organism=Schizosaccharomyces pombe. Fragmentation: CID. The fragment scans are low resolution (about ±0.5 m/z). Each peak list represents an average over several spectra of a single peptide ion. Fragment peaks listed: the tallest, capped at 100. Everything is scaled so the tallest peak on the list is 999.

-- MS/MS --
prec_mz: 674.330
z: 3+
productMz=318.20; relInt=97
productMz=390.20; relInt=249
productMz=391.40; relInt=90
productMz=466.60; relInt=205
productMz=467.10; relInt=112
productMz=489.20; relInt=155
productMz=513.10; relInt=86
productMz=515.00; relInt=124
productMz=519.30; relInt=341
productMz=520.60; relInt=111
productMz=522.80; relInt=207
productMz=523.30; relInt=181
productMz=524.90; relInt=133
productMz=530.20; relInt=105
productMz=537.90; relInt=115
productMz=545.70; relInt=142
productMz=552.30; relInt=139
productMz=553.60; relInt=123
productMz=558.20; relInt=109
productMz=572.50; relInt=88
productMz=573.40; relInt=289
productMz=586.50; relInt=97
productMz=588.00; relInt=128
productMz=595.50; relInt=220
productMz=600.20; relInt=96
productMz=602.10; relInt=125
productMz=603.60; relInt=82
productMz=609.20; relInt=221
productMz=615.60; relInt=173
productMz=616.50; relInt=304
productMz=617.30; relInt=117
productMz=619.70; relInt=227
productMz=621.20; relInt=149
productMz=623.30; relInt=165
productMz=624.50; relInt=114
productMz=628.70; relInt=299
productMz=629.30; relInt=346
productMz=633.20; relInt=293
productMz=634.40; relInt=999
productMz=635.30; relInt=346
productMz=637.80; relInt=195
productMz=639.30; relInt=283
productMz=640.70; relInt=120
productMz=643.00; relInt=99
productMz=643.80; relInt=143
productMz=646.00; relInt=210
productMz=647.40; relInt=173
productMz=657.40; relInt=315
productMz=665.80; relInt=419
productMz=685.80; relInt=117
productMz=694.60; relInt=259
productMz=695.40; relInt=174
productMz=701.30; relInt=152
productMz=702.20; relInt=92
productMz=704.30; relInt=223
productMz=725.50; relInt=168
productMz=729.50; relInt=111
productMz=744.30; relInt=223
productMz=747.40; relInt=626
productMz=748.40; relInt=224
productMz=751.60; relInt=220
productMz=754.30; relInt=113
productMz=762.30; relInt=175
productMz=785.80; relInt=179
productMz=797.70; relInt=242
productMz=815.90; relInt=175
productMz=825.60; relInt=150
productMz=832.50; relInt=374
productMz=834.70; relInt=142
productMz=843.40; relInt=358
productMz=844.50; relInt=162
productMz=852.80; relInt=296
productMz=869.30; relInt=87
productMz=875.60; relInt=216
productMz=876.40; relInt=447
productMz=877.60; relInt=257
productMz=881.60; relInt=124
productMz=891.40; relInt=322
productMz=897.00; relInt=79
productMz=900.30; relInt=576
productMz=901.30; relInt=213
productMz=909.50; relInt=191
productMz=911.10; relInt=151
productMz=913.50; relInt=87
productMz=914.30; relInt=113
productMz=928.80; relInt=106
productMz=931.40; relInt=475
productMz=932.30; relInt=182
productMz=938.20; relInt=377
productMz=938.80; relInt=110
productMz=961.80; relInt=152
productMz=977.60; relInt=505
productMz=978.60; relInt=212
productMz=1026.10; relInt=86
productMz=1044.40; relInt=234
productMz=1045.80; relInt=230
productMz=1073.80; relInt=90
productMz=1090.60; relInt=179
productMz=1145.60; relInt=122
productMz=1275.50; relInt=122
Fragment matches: y3 +NEK at 390.20, y4 +E at 519.30, y5 +D at 634.40, y6 +L at 747.40, y7 +E at 876.40, y8 +T at 977.60, y9 +L at 1090.60, y10(2+) +V at 595.50, y13(2+) +LAQ at 751.60, y15(2+) +DS at 852.80, b3 +GM[Oxidation]I at 318.20, b6 +DSL at 633.20, b7 +A at 704.30, b8 +Q at 832.50, b9 +V at 931.40, b9(2+) at 466.60, b10(2+) +L at 522.80, b11 +T at 1145.60, b11(2+) at 573.40, b13(2+) +EL at 694.60, b17(2+) at 938.20, y3+i at 391.40, y5+i at 635.30, y6+i at 748.40, y7+i at 877.60, b9+i at 932.30, y8+i at 978.60
Top hit: GM[Oxidation]IDSLAQVLTELDENEK
Estimated probability: 0.99
Elemental formula: C84H141N21O34S
Theoretical neutral mass: 2019.9671 Da
Bond coverage: 13 of 17
Protein's organism: Schizosaccharomyces pombe
Order taken from the database: G1-I3, D4-S5, N16-E17